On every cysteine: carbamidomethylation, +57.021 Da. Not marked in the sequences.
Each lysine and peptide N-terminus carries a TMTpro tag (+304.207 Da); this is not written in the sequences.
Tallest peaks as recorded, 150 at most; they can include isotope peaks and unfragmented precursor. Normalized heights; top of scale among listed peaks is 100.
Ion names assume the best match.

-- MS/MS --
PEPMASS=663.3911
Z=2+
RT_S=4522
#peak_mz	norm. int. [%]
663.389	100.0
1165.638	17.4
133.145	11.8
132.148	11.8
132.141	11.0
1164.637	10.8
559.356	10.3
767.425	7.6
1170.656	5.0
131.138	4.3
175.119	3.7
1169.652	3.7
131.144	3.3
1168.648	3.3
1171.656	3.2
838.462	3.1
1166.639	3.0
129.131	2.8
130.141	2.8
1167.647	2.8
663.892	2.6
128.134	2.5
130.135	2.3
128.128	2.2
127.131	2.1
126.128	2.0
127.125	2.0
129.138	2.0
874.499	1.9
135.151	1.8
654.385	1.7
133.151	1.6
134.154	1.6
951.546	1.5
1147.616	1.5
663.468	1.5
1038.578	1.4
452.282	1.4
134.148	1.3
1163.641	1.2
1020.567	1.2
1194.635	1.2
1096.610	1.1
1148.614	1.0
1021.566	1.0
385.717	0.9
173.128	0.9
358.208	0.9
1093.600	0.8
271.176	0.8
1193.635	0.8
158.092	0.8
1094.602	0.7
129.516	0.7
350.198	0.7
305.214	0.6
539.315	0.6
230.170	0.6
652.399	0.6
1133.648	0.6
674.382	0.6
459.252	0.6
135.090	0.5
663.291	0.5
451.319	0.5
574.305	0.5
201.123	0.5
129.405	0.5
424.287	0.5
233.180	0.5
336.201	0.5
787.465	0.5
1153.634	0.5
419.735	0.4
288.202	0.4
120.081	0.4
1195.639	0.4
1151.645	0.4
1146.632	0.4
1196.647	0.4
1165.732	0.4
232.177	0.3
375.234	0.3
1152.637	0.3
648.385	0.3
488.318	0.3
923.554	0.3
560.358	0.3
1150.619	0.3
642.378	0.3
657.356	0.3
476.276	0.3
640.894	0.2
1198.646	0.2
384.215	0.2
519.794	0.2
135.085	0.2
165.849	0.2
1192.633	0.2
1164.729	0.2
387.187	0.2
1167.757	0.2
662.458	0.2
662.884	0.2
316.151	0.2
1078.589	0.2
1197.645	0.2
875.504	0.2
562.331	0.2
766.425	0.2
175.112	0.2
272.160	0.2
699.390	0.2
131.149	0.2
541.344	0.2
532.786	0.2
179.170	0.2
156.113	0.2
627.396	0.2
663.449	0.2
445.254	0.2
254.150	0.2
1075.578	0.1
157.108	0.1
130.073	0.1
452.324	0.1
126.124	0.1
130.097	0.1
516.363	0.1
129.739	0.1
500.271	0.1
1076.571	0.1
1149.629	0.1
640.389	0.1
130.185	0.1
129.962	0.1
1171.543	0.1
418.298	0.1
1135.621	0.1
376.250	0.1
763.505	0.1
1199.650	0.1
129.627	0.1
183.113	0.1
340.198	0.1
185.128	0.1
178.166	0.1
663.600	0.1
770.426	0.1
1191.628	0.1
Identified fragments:
120.081  immonium F
126.124  reporter ion
126.128  reporter ion
127.125  reporter ion
127.131  reporter ion
128.128  reporter ion
128.134  reporter ion
129.131  reporter ion
129.138  reporter ion
130.135  reporter ion
130.141  reporter ion
131.138  reporter ion
131.144  reporter ion
131.149  reporter ion
132.141  reporter ion
132.148  reporter ion
133.145  reporter ion
133.151  reporter ion
134.148  reporter ion
134.154  reporter ion
135.151  reporter ion
157.108  y1-H2O
158.092  y1-NH3
173.128  internal SL-CO
175.119  y1
183.113  internal SL-H2O
185.128  internal AL
201.123  internal SL
254.150  internal ALS-H2O
271.176  y2-NH3
272.160  internal ALS
288.202  y2
305.214  tag ion
316.151  internal SLD
358.208  y3-NH3
375.234  y3
387.187  internal SLDA
424.287  a1
452.282  b1
488.318  y4
539.315  b2
541.344  y5-H2O
559.356  y5
560.358  y5 isotope
652.399  b3
654.385  parent-H2O(2+)
657.356  y6-NH3
663.389  parent(2+)
674.382  y6
767.425  b4
787.465  y7
838.462  b5
874.499  y8
875.504  y8 isotope
923.554  a6
951.546  b6
1020.567  b7-H2O
1021.566  b7-H2O isotope
1038.578  b7
1133.648  b8-H2O
Ranked matches: {"FSLDALSLR": "99%"}
Elemental formula: C54[13C]7H101N13[15N]2O17
Precursor error: +0.1 ppm
Explained intensity: 73%
Bonds covered: 8 of 8
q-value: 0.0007
Protein: Cytoplasmic dynein 1 light intermediate chain 1 (Dync1li1, Q8R1Q8)
Protein positions: 134-142
Precursor neutral mass: 1324.768 Da
Order not shown by the fragments: none

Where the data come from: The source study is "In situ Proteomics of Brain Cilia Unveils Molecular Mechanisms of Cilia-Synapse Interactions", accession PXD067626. The biological source of the sample is Mus musculus. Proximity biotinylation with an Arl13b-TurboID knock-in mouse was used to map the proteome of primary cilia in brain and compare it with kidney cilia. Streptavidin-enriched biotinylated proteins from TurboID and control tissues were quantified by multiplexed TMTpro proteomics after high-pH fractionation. The sample: extract: streptavidin-enriched biotinylated proteins; fraction: fraction 11. Enzyme: trypsin. For these spectra the fragmentation method was HCD.